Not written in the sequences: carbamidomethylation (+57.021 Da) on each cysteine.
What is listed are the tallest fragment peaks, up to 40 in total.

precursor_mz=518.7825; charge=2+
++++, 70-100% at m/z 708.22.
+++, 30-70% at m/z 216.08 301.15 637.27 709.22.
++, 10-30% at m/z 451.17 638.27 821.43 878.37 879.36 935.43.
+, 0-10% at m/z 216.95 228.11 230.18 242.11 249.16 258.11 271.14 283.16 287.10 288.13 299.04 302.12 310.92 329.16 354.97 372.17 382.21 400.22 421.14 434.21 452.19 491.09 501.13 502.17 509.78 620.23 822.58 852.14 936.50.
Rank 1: TGGIAWYLR, probability 99%
Elemental formula: C49H73N13O12
Monoisotopic mass: 1035.5502 Da
Bonds covered: 7 of 8
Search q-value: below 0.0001
Source protein: DNA binding segregation protein (alfB, S5DQ56)
Residues: 32-40
Species: Bacillus subtilis
Residues whose order the peaks leave open: L8-R9
Matched peaks: b3 at 216.08; y2-NH3 at 271.14; y2 at 288.13; a4 at 301.15; b4 at 329.16; a5 at 372.17; b5-H2O at 382.21; b5 at 400.22; y3-NH3 at 434.21; y3 at 451.17; y3 M+1 at 452.19; parent-H2O^2+ at 509.78; y4-NH3 at 620.23; y4 at 637.27; y4 M+1 at 638.27; y5 at 708.22; y5 M+1 at 709.22; y6 at 821.43; y6 M+1 at 822.58; y7 at 878.37; y7 M+1 at 879.36; y8 at 935.43; y8 M+1 at 936.50

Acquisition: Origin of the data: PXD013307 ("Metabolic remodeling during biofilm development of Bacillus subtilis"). Material from Bacillus subtilis subsp. subtilis NCIB 3610 = ATCC 6051 = DSM 10 was analysed. Sample details: strain: NCIB 3610; material: pellicle biofilm cells; time: 32 h. For digestion, trypsin was used. Fragment ions were generated by HCD. The fragment scans are low resolution (about ±0.5 m/z).